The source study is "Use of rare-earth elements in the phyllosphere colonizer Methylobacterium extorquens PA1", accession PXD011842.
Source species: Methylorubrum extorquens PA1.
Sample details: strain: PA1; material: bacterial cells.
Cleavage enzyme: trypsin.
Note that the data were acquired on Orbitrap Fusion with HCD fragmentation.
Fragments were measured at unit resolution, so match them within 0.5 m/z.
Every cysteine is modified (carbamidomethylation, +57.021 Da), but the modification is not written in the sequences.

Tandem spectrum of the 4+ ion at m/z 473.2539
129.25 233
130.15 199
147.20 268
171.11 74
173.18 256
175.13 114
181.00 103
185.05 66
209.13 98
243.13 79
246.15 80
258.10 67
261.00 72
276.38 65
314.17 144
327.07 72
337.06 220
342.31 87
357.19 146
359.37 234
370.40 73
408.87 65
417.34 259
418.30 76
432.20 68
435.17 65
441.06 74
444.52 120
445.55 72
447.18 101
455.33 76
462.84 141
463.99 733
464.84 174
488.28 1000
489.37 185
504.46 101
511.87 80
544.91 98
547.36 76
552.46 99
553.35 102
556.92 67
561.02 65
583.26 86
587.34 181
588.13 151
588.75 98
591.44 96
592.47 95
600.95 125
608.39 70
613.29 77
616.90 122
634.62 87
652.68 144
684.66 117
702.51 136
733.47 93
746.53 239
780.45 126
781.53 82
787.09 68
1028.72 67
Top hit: SSTTDKIKGAANEVAGNVK
ID confidence: 0.99
Formula: C78H136N24O30; Calculated mass: 1888.9854 Da; Share of listed intensity explained: 30%; Backbone bonds with an ion: 7 of 18; Protein: CsbD family protein (BK022_12065, A0A1S1P5K7); Order not fixed by the main ion series: T3-I7, K8-E13, G16-N17
Marked peaks: y1 = 147.20, y2 = 246.15, y4 = 417.34, y4^2+ = 209.13, y5 = 488.28, y6 = 587.34, b2 = 175.13, b7 = 733.47, b13^2+ = 652.68, y3-H2O = 342.31, b3-H2O = 258.10, y4 iso1 = 418.30, y5 iso1 = 489.37